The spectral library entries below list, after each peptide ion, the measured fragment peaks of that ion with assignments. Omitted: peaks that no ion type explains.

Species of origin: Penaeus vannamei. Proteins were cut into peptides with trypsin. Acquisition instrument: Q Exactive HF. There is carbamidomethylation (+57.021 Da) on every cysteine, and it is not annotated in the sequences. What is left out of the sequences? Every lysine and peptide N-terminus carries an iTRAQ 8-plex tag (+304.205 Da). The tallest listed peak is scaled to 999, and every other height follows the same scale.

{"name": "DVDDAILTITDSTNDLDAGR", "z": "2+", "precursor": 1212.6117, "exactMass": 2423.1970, "mz": [112.0867, 158.0922, 175.1185, 215.1134, 232.1397, 286.1486, 303.1765, 305.2102, 401.1756, 418.2047, 420.2366, 491.3107, 519.3056, 531.2878, 634.3318, 646.3163, 731.3475, 743.3329, 749.3588, 760.3589, 792.3987, 820.3962, 861.4012, 905.4893, 933.4806, 948.4362, 1046.5698, 1063.4609, 1129.6012, 1147.6154, 1164.5104, 1203.6066, 1204.0973, 1242.6895, 1277.5968, 1378.6406, 1476.7776, 1491.7263, 1604.8142, 1675.8539, 1790.8800, 1905.9196, 2004.9789], "intensity": [32, 56, 179, 38, 60, 35, 888, 56, 32, 82, 999, 72, 188, 391, 398, 40, 29, 26, 635, 38, 44, 492, 31, 77, 361, 413, 162, 62, 105, 52, 175, 38, 81, 45, 96, 164, 40, 165, 52, 110, 60, 30, 38], "ann": ["imm(R-NH3)", "y1-NH3", "y1", "y2-NH3", "y2", "y3-NH3", "y3", "intact tag", "y4-NH3", "y4", "b1", "a2", "b2", "y5", "b3", "y6", "b4-H2O", "y7-NH3", "b4", "y7", "a5", "b5", "y8", "a6", "b6", "y9", "b7", "y10", "b8-H2O", "b8", "y11", "p-H2O^2", "p-NH3^2", "b9-H2O", "y12", "y13", "b11", "y14", "y15", "y16", "y17", "y18", "y19"]}
How sure: 99%

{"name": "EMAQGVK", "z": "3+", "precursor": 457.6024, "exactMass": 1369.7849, "mz": [101.0712, 104.0531, 305.2088, 406.2580, 434.2525, 451.3154, 537.2946, 550.3829, 565.2919, 607.4084, 636.3306, 718.4402, 764.3839, 821.4117], "intensity": [139, 140, 200, 45, 643, 999, 89, 94, 538, 226, 248, 49, 54, 151], "ann": ["imm(Q)", "imm(M)", "intact tag", "a1", "b1", "y1", "a2", "y2", "b2", "y3", "b3", "y4-NH3", "b4", "b5"]}
How sure: 99%

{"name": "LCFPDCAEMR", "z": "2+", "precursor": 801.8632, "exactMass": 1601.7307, "mz": [102.0552, 158.0930, 175.1191, 306.1588, 390.2957, 418.2907, 578.3221, 666.2695, 725.3909, 878.3482, 937.4584, 1025.4104, 1185.4481], "intensity": [315, 234, 920, 643, 225, 999, 293, 805, 219, 482, 151, 230, 468], "ann": ["imm(E)", "y1-NH3", "y1", "y2", "a1", "b1", "b2", "y5", "b3", "y7", "b5", "y8", "y9"]}
How sure: 90%

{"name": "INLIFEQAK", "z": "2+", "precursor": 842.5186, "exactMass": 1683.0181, "mz": [305.2100, 390.2979, 418.2949, 451.3173, 522.3540, 532.3393, 645.4236, 758.5079, 926.5173], "intensity": [458, 135, 697, 999, 194, 383, 435, 372, 167], "ann": ["intact tag", "a1", "b1", "y1", "y2", "b2", "b3", "b4", "y5"]}
How sure: 99%

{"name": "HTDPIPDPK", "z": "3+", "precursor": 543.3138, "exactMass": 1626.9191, "mz": [110.0716, 221.6378, 274.6881, 320.6702, 329.6752, 378.2016, 414.2727, 442.2658, 451.3156, 548.3694, 658.3446, 755.4003, 760.4483, 868.4882], "intensity": [623, 87, 314, 208, 793, 335, 131, 479, 435, 999, 429, 75, 131, 165], "ann": ["imm(H)", "b1^2", "y2^2", "b3-H2O^2", "b3^2", "b4^2", "a1", "b1", "y1", "y2", "b3", "b4", "y4", "b5"]}
How sure: 98%